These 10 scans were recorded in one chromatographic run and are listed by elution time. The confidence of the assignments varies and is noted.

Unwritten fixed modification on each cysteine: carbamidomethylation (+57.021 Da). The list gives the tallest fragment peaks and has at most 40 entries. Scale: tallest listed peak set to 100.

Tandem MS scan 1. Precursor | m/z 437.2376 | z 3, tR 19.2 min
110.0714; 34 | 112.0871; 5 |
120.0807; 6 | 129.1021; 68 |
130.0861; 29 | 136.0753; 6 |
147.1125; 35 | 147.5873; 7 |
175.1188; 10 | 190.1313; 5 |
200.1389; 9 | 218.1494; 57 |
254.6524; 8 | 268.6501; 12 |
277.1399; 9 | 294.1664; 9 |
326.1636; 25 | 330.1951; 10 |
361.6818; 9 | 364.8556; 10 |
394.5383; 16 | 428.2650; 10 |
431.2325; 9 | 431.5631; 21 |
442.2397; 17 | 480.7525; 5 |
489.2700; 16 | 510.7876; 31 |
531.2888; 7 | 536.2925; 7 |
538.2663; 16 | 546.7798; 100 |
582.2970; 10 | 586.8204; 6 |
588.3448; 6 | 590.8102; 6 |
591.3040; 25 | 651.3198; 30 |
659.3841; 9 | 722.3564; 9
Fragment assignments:
m/z 175.12: y1 +R
m/z 531.29: y4 +NEI
m/z 659.38: y5 +K
m/z 330.20: y5 2+
m/z 294.17: b2 +RH
m/z 147.59: b2 2+
m/z 651.32: b5 +LDE
m/z 326.16: b5 2+
m/z 277.14: b2-NH3
m/z 431.23: p-H2O 3+
m/z 431.56: p-NH3 3+
m/z 110.07: immonium H
m/z 112.09: immonium R-NH3
Peptide: RHLDEKNEIR
Conf.: 60%
Competing matches: something else, 40%

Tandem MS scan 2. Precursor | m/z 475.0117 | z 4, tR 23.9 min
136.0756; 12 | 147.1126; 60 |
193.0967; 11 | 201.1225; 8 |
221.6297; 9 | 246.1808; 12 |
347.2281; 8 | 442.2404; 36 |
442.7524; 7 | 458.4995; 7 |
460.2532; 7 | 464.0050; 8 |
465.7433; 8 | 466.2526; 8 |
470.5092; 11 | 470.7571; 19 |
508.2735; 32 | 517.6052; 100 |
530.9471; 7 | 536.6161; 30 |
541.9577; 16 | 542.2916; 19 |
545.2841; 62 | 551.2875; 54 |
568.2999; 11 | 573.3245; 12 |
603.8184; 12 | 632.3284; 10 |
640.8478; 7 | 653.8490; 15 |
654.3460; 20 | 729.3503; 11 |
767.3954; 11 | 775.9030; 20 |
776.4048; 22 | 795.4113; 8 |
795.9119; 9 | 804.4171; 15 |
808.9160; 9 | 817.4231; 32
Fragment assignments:
m/z 147.11: y1 +K
m/z 246.18: y2 +V
m/z 347.23: y3 +T
m/z 573.32: y5 +PE
m/z 442.75: y16 4+
m/z 221.63: b3 2+ +ERR
m/z 442.24: b12 3+
m/z 775.90: b14 2+ +PE
m/z 517.61: b14 3+
m/z 551.29: b15 3+ +T
m/z 568.30: b10-NH3 2+
m/z 603.82: b11-NH3 2+
m/z 653.85: b12-H2O 2+
m/z 654.35: b12-NH3 2+
m/z 767.40: b14-NH3 2+
m/z 817.42: b15-H2O 2+
m/z 470.51: p-H2O 4+
m/z 470.76: p-NH3 4+
m/z 201.12: internal TV
m/z 776.40: b14 2+ iso1
Peptide: ERRPGETRVAATPETVK
Conf.: 75%
Competing matches: something else, 25%

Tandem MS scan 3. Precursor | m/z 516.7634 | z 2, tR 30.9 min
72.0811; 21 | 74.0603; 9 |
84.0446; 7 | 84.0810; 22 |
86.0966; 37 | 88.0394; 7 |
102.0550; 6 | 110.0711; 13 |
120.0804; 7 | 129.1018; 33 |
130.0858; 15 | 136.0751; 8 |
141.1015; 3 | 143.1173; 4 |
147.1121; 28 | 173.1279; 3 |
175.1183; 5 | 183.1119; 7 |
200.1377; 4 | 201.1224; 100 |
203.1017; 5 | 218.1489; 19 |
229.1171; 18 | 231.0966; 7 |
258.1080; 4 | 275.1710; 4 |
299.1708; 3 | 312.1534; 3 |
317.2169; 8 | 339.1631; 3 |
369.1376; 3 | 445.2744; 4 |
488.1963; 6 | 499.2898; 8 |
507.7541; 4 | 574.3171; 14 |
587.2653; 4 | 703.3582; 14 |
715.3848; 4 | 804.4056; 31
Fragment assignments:
m/z 147.11: y1 +K
m/z 218.15: y2 +A
m/z 317.22: y3 +V
m/z 445.27: y4 +Q
m/z 574.32: y5 +E
m/z 703.36: y6 +E
m/z 804.41: y7 +T
m/z 229.12: b2 +DL
m/z 129.10: y1-H2O
m/z 130.09: y1-NH3
m/z 200.14: y2-H2O
m/z 312.15: b3-H2O
m/z 88.04: a1
m/z 201.12: a2
m/z 507.75: p-H2O 2+
m/z 203.10: internal TE-CO
m/z 231.10: internal TE
m/z 258.11: internal EQ
m/z 299.17: internal QVA
m/z 488.20: internal TEEQ
m/z 72.08: immonium V
m/z 74.06: immonium T
m/z 84.04: immonium E-H2O
m/z 84.08: immonium K-NH3
m/z 86.10: immonium L/I
m/z 102.06: immonium E
Peptide: DLTEEQVAK
Conf.: 99%
Backbone bonds with an ion: 7 of 8

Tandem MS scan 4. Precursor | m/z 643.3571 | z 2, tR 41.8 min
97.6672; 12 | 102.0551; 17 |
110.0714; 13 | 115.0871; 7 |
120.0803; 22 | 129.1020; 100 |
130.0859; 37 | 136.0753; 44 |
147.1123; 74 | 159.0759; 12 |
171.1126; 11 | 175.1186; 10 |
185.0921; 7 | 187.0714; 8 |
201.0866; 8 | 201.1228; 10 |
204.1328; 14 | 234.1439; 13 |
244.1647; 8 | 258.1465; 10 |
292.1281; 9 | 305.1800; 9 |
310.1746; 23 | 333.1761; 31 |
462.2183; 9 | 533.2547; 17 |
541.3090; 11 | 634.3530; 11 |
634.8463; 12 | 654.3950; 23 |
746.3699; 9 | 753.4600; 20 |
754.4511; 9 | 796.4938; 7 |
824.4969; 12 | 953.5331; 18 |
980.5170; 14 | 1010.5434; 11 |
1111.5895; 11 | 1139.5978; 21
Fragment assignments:
m/z 147.11: y1 +K
m/z 333.18: y3 +GE
m/z 462.22: y4 +E
m/z 533.25: y5 +A
m/z 541.31: b5
m/z 654.40: b6 +L
m/z 753.46: b7 +V
m/z 824.50: b8 +A
m/z 953.53: b9 +E
m/z 1139.60: b11 +GE
m/z 129.10: y1-H2O
m/z 130.09: y1-NH3
m/z 258.15: y2-H2O
m/z 1111.59: y11-H2O
m/z 634.35: p-H2O 2+
m/z 634.85: p-NH3 2+
m/z 159.08: internal EG-CO
m/z 171.11: internal VA
m/z 187.07: internal EG
m/z 201.09: internal EA
m/z 102.06: immonium E
Peptide: REAAILVAEGEK
Conf.: 98%
Backbone bonds with an ion: 6 of 11

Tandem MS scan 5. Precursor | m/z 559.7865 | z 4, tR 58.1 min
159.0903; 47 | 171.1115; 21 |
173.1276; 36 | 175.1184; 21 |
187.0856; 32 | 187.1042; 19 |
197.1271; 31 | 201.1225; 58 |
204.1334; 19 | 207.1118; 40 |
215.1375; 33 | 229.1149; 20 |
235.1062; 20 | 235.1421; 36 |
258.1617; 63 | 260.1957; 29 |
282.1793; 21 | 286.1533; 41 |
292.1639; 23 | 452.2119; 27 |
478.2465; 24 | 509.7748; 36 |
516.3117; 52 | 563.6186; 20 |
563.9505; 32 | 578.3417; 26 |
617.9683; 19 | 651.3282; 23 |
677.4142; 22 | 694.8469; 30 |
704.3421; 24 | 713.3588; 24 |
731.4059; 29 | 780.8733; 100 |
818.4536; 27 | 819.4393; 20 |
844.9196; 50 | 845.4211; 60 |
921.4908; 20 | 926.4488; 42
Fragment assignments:
m/z 478.25: y4
m/z 704.34: y6 +PE
m/z 694.85: y13 2+
m/z 780.87: y15 2+ +GD
m/z 844.92: y16 2+ +K
m/z 563.62: y16 3+
m/z 926.45: y17 2+ +Y
m/z 617.97: y17 3+
m/z 286.15: b2 +VW
m/z 258.16: a2
m/z 159.09: immonium W
m/z 563.95: y16 3+ iso1
m/z 845.42: y16 2+ iso1
Peptide: VWVYKGDTLGRGEAPETTEK
Conf.: 90%
Backbone bonds with an ion: 7 of 19

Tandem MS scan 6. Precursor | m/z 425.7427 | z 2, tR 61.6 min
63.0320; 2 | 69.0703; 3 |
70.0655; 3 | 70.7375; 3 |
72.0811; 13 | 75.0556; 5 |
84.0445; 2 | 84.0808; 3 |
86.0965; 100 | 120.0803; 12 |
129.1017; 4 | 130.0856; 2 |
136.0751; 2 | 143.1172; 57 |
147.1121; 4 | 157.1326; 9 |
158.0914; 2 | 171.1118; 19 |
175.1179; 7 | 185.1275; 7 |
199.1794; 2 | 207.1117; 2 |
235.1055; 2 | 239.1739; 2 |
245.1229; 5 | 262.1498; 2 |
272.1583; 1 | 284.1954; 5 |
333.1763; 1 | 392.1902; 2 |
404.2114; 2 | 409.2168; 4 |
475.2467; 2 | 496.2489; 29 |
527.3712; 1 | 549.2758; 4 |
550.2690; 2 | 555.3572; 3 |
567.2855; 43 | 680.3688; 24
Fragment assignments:
m/z 175.12: y1 +R
m/z 262.15: y2 +S
m/z 409.22: y3 +F
m/z 496.25: y4 +S
m/z 567.29: y5 +A
m/z 680.37: y6 +I
m/z 171.11: b2 +GI
m/z 284.20: b3 +I
m/z 158.09: y1-NH3
m/z 245.12: y2-NH3
m/z 392.19: y3-NH3
m/z 549.28: y5-H2O
m/z 143.12: a2
m/z 157.13: internal IA-CO
m/z 185.13: internal IA
m/z 207.11: internal SF-CO
m/z 235.11: internal SF
m/z 272.16: internal IAS
m/z 86.10: immonium L/I
m/z 120.08: immonium F
Peptide: GIIASFSR
Conf.: 45%
Competing matches: GLIASFSR, 45%
The sequence fits with Ile and with Leu.

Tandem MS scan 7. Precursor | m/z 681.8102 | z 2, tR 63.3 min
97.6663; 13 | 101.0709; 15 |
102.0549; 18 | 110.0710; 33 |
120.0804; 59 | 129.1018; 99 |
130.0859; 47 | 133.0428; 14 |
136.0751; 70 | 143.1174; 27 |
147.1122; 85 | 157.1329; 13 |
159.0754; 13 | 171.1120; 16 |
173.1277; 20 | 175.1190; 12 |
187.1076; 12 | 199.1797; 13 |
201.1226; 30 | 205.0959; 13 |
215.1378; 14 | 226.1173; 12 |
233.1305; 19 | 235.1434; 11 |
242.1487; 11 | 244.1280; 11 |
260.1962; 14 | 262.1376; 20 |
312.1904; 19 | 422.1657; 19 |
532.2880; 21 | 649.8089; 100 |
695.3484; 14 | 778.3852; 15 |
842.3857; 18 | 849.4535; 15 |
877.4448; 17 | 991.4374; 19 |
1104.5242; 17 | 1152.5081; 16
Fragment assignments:
m/z 147.11: y1 +K
m/z 262.14: y2 +D
m/z 422.17: y3 +C
m/z 532.29: b4
m/z 695.35: b5 +Y
m/z 842.39: b6 +M(+15.99)
m/z 129.10: y1-H2O
m/z 130.09: y1-NH3
m/z 244.13: y2-H2O
m/z 778.39: b6-CH4SO
m/z 1152.51: b9-CH4SO
m/z 649.81: p-CH4SO 2+
m/z 120.08: immonium F
m/z 133.04: immonium C(cam)
m/z 136.08: immonium Y
Peptide: FRLDYM(+15.99)VCDK
Conf.: 90%
Backbone bonds with an ion: 6 of 9

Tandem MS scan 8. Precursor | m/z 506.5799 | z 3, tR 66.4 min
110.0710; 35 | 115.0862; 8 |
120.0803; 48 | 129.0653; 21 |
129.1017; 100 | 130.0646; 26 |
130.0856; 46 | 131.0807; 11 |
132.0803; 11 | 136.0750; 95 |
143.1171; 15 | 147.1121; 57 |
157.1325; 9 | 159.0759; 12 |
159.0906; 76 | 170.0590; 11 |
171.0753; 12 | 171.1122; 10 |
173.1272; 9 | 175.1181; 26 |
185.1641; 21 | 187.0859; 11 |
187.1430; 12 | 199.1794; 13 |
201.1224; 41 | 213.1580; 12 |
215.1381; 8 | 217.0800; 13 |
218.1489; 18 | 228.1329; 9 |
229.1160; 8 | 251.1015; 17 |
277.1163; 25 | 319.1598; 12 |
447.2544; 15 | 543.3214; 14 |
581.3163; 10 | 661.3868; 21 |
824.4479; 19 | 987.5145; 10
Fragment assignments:
m/z 147.11: y1 +K
m/z 319.16: y3 +GD
m/z 447.25: y4 +K
m/z 661.39: y6 +TI
m/z 824.45: y7 +Y
m/z 987.51: y8 +Y
m/z 129.07: b2 +GA
m/z 129.10: y1-H2O
m/z 130.09: y1-NH3
m/z 187.14: internal TI-CO
m/z 215.14: internal TI
m/z 217.08: internal TD
m/z 136.08: immonium Y
m/z 159.09: immonium W
Peptide: GAWTDYYTIKGDK
Conf.: 98%
Backbone bonds with an ion: 7 of 12

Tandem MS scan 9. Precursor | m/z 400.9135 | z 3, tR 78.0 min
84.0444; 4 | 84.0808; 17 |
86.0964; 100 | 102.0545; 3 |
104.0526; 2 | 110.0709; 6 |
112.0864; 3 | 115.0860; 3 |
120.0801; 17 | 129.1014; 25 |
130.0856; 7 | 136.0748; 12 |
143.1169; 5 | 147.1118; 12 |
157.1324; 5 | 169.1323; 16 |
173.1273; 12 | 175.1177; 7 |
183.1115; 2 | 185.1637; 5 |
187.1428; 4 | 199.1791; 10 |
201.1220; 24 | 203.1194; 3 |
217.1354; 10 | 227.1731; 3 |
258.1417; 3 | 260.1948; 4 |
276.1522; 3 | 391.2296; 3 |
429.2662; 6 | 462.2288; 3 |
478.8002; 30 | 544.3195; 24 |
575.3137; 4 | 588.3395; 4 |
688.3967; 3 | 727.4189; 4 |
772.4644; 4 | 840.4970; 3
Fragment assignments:
m/z 175.12: y1 +R
m/z 588.34: y6
m/z 429.27: y8 2+ +IR
m/z 478.80: y9 2+ +V
m/z 544.32: y10 2+ +M
m/z 727.42: y7-NH3
m/z 840.50: y8-NH3
m/z 217.14: a2
m/z 86.10: immonium L/I
m/z 104.05: immonium M
m/z 112.09: immonium R-NH3
Peptide: IMVIRVLGGSR
Conf.: 90%
Backbone bonds with an ion: 5 of 10

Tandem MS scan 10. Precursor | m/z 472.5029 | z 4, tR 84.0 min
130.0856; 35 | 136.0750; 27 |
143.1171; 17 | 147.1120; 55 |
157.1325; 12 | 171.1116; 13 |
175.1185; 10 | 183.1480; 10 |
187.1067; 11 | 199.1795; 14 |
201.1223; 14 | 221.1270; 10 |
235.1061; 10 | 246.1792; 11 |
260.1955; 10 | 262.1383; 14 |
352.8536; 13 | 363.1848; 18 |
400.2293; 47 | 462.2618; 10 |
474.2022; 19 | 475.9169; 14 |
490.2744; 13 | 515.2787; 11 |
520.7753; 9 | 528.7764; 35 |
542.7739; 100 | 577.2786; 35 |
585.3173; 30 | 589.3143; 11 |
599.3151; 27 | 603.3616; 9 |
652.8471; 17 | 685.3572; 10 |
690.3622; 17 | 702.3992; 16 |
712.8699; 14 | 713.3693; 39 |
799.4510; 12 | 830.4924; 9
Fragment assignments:
m/z 147.11: y1 +K
m/z 262.14: y2 +D
m/z 363.18: y3 +T
m/z 577.28: y5 +DV
m/z 690.36: y6 +I
m/z 542.77: b9 2+
m/z 599.32: b10 2+ +I
m/z 713.37: b12 2+ +ID
m/z 475.92: b12 3+
m/z 130.09: y1-NH3
m/z 201.12: internal VT
Peptide: RMADIFRGHIIDVTDK
Conf.: 90%
Backbone bonds with an ion: 7 of 15

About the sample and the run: Proteins were digested with trypsin. Mass spectrometer: Q Exactive Plus. Fragmentation method: HCD.